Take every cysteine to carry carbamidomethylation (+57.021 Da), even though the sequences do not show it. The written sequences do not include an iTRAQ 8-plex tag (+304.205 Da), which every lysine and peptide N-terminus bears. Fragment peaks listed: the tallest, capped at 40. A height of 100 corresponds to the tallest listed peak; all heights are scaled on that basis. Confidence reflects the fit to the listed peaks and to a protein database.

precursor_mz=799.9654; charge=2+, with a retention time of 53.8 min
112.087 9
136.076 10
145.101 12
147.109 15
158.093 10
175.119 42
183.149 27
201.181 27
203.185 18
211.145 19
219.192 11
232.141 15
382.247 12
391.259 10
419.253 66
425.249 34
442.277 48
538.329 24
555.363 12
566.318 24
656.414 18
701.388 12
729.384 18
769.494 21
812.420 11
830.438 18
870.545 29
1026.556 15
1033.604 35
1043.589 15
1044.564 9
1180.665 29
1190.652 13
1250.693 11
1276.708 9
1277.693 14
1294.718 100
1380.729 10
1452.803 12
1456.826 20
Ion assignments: 175.119 [y1 +R] | 232.141 [y2 +G] | 442.277 [y4 +PL] | 555.363 [y5 +L] | 656.414 [y6 +T] | 769.494 [y7 +L] | 870.545 [y8 +T] | 1033.604 [y9 +Y] | 1180.665 [y10 +F] | 419.253 [b1 +N] | 566.318 [b2 +F] | 729.384 [b3 +Y] | 830.438 [b4 +T] | 1044.564 [b6 +LT] | 158.093 [y1-NH3] | 425.249 [y4-NH3] | 812.420 [b4-H2O] | 1026.556 [b6-H2O] | 391.259 [a1] | 538.329 [a2] | 701.388 [a3] | 183.149 [internal LP-CO] | 211.145 [internal LP] | 112.087 [imm(R-NH3)] | 136.076 [imm(Y)]
Candidate: NFYTLTLPLGR [high, 99%]
Mods: only the fixed ones
Formula: C68[13C]7H119N18[15N]O19
Monoisotopic mass: 1597.9135 Da
Bonds covered: 9 of 10
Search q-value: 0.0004

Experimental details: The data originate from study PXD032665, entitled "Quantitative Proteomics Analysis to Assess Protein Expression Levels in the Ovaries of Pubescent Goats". Species of origin: Capra hircus. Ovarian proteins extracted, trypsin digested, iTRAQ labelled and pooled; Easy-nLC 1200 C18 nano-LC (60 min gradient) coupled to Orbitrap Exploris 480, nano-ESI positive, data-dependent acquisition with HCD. Conditions of this sample: strain: Anhui white goat; material: ovary; itraq mix: prepubertal and pubertal ovaries. The enzyme used for digestion was trypsin.